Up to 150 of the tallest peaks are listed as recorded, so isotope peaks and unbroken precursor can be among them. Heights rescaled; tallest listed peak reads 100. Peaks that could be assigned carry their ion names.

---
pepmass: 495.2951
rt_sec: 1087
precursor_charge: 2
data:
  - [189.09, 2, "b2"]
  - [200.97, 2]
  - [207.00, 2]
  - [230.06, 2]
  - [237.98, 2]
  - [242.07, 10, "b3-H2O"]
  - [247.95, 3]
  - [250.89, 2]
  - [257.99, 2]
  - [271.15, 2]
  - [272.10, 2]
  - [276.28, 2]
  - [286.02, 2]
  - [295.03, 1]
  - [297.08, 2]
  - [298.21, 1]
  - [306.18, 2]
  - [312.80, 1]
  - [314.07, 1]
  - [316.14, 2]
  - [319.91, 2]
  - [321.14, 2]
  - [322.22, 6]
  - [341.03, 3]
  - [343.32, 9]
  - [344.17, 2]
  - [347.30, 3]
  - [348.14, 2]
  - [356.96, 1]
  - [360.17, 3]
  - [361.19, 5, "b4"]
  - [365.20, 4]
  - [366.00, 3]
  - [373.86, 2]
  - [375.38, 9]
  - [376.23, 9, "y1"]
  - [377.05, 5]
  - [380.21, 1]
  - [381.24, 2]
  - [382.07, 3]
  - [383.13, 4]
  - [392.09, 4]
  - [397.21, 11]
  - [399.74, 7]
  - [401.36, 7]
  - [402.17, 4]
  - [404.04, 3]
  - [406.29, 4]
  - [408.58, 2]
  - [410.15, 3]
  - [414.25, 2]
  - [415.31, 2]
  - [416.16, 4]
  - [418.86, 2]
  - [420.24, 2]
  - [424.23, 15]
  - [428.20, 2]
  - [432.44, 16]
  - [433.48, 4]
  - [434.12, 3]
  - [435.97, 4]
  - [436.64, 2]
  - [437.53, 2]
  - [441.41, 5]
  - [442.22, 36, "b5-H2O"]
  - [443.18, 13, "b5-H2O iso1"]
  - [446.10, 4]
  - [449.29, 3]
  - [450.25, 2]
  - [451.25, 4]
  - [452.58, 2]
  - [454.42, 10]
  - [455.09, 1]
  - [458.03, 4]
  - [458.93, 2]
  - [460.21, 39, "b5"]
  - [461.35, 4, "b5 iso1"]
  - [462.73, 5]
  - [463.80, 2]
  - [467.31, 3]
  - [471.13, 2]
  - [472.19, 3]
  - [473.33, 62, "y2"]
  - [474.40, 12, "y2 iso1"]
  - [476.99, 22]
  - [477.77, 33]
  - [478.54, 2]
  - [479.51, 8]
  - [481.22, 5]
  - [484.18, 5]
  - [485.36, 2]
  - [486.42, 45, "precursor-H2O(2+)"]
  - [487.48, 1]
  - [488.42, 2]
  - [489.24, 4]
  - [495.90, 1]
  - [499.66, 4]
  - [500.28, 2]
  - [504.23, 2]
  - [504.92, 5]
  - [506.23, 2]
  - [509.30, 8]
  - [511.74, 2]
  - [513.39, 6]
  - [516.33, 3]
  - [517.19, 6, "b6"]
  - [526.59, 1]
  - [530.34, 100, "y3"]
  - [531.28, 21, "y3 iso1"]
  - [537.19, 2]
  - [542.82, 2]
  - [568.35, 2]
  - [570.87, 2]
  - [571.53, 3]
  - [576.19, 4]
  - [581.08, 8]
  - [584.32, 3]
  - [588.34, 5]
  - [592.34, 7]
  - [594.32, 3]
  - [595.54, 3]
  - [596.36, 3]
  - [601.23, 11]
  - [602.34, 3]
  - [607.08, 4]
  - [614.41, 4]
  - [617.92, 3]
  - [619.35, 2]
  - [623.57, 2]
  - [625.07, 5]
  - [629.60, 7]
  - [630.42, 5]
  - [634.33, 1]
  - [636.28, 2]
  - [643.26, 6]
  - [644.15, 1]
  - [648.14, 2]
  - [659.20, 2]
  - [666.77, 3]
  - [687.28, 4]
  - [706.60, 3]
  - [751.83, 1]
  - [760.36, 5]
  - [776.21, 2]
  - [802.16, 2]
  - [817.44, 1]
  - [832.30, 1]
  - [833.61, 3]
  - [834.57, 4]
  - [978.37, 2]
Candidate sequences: {"TSATVGPK(+229.16)": "99%"}
PTMs: a TMT 6/10/11-plex tag on K8
Elemental formula: C40[13C]4H77N10[15N]O14
Monoisotopic mass: 988.5756 Da
Precursor error: +0.0 ppm
Intensity explained: 42%
Cleavages seen: 5 of 7
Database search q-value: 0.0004
From protein: Histone H2AX (H2AX, P16104)
Location: 121-128

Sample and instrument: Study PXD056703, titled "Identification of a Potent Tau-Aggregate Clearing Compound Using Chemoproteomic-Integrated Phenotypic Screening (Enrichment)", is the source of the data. The specimen is from Homo sapiens. Experimental condition: strain: SH-SY5Y; material: cell lysate; extract: streptavidin enrichment of probe-labelled proteins. Protease used: trypsin. Tandem mass spectra were obtained on Orbitrap Fusion Lumos by means of CID fragmentation. Fragment tolerance: 0.5 m/z.